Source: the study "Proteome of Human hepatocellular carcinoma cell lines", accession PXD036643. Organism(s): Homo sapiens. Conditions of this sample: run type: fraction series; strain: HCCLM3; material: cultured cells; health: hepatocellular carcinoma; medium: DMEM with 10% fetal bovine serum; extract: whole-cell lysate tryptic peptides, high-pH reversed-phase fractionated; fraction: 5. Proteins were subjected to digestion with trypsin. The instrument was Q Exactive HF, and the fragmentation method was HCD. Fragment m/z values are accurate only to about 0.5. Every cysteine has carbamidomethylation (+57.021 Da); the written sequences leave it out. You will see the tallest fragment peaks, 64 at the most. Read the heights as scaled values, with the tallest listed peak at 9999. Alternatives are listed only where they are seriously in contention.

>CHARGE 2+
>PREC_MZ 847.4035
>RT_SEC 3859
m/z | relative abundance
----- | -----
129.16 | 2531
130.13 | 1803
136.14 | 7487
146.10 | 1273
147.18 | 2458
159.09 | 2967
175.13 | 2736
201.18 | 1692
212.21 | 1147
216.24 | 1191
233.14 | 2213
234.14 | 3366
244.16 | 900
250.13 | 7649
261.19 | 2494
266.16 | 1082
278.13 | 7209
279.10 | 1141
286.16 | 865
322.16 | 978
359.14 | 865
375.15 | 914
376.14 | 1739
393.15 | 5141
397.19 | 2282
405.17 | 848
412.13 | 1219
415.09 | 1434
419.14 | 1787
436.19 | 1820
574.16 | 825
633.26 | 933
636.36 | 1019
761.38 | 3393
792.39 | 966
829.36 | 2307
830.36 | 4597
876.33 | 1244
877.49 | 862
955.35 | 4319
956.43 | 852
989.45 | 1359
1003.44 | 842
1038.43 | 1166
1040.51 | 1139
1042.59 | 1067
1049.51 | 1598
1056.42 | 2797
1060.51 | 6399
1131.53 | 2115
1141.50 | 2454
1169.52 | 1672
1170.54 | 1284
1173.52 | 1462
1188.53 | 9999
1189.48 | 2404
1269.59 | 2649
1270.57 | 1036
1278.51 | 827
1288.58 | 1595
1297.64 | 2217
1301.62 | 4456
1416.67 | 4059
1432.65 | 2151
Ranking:
1) NYDIGAALDTIQYSK + a sodium ion in place of a proton (+21.982 Da) (site open) (confidence 90%)
Species: Homo sapiens
Precursor neutral mass: 1692.792 Da
Interpreted peaks:
  129.16 y(1)-H2O
  136.14 Imm-Y
  147.18 y(1)
  234.14 y(2)
  250.13 a(2)
  261.19 b(2)-NH3
  278.13 b(2)
  375.15 b(3)-H2O
  376.14 b(3)-NH3
  393.15 b(3)
  397.19 y(3)
  876.33 y(7)
  877.49 y(7) isotope
  955.35 b(9)
  956.43 b(9) isotope
  989.45 y(8)
  1038.43 b(10)-H2O
  1056.42 b(10)
  1060.51 y(9)
  1131.53 y(10)
  1141.50 a(11)
  1169.52 b(11)
  1188.53 y(11)
  1189.48 y(11) isotope
  1269.59 a(12)
  1297.64 b(12)
  1301.62 y(12)
  1416.67 y(13)
  1432.65 a(13)